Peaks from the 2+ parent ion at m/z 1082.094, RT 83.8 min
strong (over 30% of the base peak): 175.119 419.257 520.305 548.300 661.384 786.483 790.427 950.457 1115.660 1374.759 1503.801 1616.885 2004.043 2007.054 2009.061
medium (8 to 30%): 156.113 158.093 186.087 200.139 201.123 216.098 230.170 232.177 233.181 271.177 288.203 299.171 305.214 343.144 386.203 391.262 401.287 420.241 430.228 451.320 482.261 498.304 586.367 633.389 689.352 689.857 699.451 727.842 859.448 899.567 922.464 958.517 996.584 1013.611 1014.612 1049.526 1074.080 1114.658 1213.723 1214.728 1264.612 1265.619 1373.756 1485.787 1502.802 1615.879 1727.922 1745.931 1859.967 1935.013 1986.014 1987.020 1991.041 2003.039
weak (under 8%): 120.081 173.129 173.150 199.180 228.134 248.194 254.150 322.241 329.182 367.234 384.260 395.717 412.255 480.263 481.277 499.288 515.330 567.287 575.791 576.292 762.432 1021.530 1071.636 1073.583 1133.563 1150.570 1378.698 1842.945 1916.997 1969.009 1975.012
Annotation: [(175.119, "y1"), (288.203, "y2"), (401.287, "y3"), (515.330, "y4"), (586.367, "y5"), (699.451, "y6"), (786.483, "y7"), (899.567, "y8"), (1013.611, "y9"), (1114.658, "y10"), (1213.723, "y11"), (1373.756, "y12"), (1502.802, "y13"), (1615.879, "y14"), (419.257, "b1"), (548.300, "b2"), (661.384, "b3"), (790.427, "b4"), (950.457, "b5"), (1049.526, "b6"), (1150.570, "b7"), (1264.612, "b8"), (158.093, "y1-NH3"), (271.177, "y2-NH3"), (384.260, "y3-NH3"), (498.304, "y4-NH3"), (996.584, "y9-NH3"), (391.262, "a1"), (520.305, "a2"), (633.389, "a3"), (762.432, "a4"), (922.464, "a5"), (1021.530, "a6"), (1073.583, "p-NH3(2+)"), (173.129, "internal VT-CO"), (186.087, "internal AN"), (200.139, "internal NI-CO"), (201.123, "internal VT"), (216.098, "internal TN"), (228.134, "internal NI"), (299.171, "internal LAN"), (329.182, "internal TNI"), (386.203, "internal SLAN"), (412.255, "internal LANI"), (305.214, "whole tag"), (1014.612, "y9 M+1"), (1074.080, "p-NH3(2+) M+1"), (1115.660, "y10 M+1"), (1214.728, "y11 M+1"), (1265.619, "b8 M+1")]
Best hit: (+304.21)-NELEC(+57.02)VTNISLANIIR
Reliability: 99%
Mods: a TMTpro tag on the N-terminus and carbamidomethylation on C5
Calculated monoisotopic mass: 2162.1690 Da
Explained intensity: 56%
Bonds covered: 15 of 15
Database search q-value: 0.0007
Protein's organism: Rattus norvegicus
Neutral mass: 2162.173 Da
Order not fixed by the main ion series: none

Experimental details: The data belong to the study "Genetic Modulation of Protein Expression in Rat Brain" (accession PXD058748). The sample derives from Rattus norvegicus. Conditions of this sample: material: whole brain. Peptides were produced with trypsin as the protease. Spectra were recorded on Orbitrap Fusion using HCD fragmentation.